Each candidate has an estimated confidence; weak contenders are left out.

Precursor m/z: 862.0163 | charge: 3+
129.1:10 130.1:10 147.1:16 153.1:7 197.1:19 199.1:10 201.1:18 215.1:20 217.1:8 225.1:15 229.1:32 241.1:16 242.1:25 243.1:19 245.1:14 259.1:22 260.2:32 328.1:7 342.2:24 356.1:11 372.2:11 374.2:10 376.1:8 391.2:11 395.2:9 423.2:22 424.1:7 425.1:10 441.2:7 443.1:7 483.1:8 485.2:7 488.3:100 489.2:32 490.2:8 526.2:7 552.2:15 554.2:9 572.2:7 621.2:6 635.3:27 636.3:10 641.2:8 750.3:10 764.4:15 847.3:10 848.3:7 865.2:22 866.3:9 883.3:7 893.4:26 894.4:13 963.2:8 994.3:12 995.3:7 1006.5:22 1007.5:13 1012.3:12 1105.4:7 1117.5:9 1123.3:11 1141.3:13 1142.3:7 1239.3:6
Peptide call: ELS[Phospho]EES[Phospho]EDEELQLEEFPMLK - confident, 99%
Precursor mass error: +0.2 ppm
Matched intensity: 45%
Cleavages seen: 8 of 19
Protein: DnaJ homolog subfamily C member 2 (Dnajc2, P54103)
Taxon: Mus musculus
Order not fixed by the main ion series: E1-Q12
Assigned peaks: 488.3: y4, 489.2: y4 M+1, 260.2: y2, 635.3: y5, 893.4: y7, 242.1: y2-H2O, 1006.5: y8, 215.1: a2, 147.1: y1, 225.1: b2-H2O, 764.4: y6, 894.4: y7 M+1, 1007.5: y8 M+1, 391.2: y3, 636.3: y5 M+1, 374.2: y3-NH3, 130.1: y1-NH3, 129.1: y1-H2O, 441.2: b4-H3PO4, 1239.3: b10-H3PO4

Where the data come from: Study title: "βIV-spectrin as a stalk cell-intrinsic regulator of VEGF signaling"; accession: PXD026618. Sample origin: Mus musculus. Sample details: material: endothelial cells; extract: phosphopeptide enrichment, TiO2. The experiment used Orbitrap Fusion Lumos as its mass spectrometer. Fragment tolerance: 0.5 m/z.